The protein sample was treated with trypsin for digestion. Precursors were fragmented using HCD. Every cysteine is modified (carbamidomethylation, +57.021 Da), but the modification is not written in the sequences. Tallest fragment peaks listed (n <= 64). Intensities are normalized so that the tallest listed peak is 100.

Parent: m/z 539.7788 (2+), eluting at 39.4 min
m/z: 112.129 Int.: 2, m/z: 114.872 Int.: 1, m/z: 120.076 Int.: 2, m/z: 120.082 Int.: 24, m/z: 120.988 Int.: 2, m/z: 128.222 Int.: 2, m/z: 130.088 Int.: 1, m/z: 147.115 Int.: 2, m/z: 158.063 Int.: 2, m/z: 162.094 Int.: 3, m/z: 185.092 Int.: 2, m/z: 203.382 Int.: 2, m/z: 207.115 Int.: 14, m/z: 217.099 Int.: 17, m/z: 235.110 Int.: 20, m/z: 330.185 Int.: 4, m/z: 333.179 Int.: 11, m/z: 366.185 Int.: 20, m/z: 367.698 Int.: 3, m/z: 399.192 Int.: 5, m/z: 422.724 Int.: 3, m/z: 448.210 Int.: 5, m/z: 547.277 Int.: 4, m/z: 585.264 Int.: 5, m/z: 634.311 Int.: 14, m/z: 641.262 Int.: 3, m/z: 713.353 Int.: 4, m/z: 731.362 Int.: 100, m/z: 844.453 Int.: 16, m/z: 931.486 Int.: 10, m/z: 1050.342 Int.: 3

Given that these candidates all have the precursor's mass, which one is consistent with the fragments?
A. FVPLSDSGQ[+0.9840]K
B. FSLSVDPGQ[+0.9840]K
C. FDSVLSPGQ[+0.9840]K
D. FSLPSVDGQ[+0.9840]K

D, sequence FSLPSVDGQ[+0.9840]K. b and y ions with a match: 3 for A, 8 for B, 3 for C and 11 for D.

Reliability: 99%
Ions assigned:
120.082: imm F
130.088: y_1-NH3
147.115: y_1
185.092: int(PS)
207.115: a_2
217.099: b_2-H2O
235.110: b_2
330.185: b_3-H2O
333.179: y_3
366.185: y_7^2
399.192: int(PSVD)
422.724: y_8^2
448.210: y_4
547.277: y_5
634.311: y_6
713.353: y_7-H2O
731.362: y_7
844.453: y_8
931.486: y_9